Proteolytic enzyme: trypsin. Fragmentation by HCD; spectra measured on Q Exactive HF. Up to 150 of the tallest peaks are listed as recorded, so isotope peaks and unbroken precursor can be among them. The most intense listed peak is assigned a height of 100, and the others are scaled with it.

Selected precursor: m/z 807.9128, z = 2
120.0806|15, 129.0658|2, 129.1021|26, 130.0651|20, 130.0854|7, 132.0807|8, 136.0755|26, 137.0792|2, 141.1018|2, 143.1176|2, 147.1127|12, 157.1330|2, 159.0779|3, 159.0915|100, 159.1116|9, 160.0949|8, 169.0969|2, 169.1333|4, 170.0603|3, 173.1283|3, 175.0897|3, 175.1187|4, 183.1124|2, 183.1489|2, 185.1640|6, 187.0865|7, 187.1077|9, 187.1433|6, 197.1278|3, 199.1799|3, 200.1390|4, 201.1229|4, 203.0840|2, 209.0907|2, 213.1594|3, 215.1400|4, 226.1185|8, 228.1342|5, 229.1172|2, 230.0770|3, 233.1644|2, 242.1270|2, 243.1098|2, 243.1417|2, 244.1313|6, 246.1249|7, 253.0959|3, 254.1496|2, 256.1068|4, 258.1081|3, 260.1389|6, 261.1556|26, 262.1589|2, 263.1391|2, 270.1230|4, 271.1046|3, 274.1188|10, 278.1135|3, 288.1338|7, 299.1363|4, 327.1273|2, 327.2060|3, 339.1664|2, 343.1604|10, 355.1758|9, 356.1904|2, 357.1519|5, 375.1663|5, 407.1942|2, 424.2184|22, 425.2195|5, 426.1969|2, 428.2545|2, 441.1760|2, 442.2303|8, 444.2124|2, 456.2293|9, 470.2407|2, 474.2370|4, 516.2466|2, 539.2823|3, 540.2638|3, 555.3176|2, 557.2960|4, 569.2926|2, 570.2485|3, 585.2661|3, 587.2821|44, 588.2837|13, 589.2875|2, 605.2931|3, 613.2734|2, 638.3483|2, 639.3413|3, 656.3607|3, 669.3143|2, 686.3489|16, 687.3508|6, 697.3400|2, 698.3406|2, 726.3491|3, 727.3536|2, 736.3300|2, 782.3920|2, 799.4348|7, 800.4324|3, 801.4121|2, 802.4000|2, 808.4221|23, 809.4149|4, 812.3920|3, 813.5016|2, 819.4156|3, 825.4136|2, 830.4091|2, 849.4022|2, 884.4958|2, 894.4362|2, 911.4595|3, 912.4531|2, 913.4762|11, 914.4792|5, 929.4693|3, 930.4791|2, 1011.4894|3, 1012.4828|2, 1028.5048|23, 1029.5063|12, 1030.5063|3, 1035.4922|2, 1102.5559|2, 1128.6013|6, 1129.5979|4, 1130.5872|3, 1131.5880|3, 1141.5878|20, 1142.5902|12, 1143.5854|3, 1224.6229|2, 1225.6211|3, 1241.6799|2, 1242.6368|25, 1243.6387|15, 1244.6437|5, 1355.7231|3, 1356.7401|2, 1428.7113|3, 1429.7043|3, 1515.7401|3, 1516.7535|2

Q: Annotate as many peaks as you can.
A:
m/z 147.1127: y1
m/z 261.1556: y2
m/z 424.2184: y3
m/z 587.2821: y4
m/z 686.3489: y5
m/z 799.4348: y6
m/z 913.4762: y7
m/z 1028.5048: y8
m/z 1141.5878: y9
m/z 1242.6368: y10
m/z 1428.7113: y11
m/z 1515.7401: y12
m/z 187.1077: b2
m/z 474.2370: b4
m/z 929.4693: b8
m/z 129.1021: y1-H2O
m/z 130.0854: y1-NH3
m/z 244.1313: y2-NH3
m/z 407.1942: y3-NH3
m/z 1224.6229: y10-H2O
m/z 169.0969: b2-H2O
m/z 355.1758: b3-H2O
m/z 911.4595: b8-H2O
m/z 159.1116: a2
m/z 185.1640: int LV-CO
m/z 187.1433: int TL-CO
m/z 197.1278: int TL-H2O
m/z 200.1390: int NL-CO
m/z 201.1229: int LD-CO
m/z 213.1594: int LV
m/z 215.1400: int TL
m/z 228.1342: int NL
m/z 229.1172: int LD
m/z 230.0770: int DN
m/z 246.1249: int SW-CO
m/z 256.1068: int SW-H2O
m/z 260.1389: int WT-CO
m/z 263.1391: int VY
m/z 270.1230: int WT-H2O
m/z 274.1188: int SW
m/z 278.1135: int YN
m/z 288.1338: int WT
m/z 343.1604: int LDN
m/z 375.1663: int SWT
m/z 441.1760: int YYN
m/z 442.2303: int DNLV
m/z 516.2466: int WTLD
m/z 539.2823: int LVYY
m/z 136.0755: Imm-Y
m/z 159.0915: Imm-W
m/z 137.0792: Imm-Y isotope
m/z 160.0949: Imm-W isotope
m/z 262.1589: y2 isotope
m/z 425.2195: y3 isotope
m/z 588.2837: y4 isotope
m/z 589.2875: y4 2nd isotope
m/z 687.3508: y5 isotope
m/z 800.4324: y6 isotope
m/z 914.4792: y7 isotope
m/z 930.4791: b8 isotope
m/z 1029.5063: y8 isotope
m/z 1030.5063: y8 2nd isotope
m/z 1142.5902: y9 isotope
m/z 1143.5854: y9 2nd isotope
m/z 1225.6211: y10-H2O isotope
m/z 1243.6387: y10 isotope
m/z 1244.6437: y10 2nd isotope
m/z 1429.7043: y11 isotope
m/z 1516.7535: y12 isotope

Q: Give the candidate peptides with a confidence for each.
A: VSWTLDNLVYYNK (confidence 99%)

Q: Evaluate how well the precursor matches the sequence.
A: From the calculated m/z, 807.9118, an error of +1.3 ppm follows.

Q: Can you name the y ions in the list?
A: y1, y2, y3, y4, y5, y6, y7, y8, y9, y10, y11 and y12.

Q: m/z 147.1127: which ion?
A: The m/z 147.1127 peak is y1, meaning the last residue (K), charge 1+.

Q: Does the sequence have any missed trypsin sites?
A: Missed cleavages: none.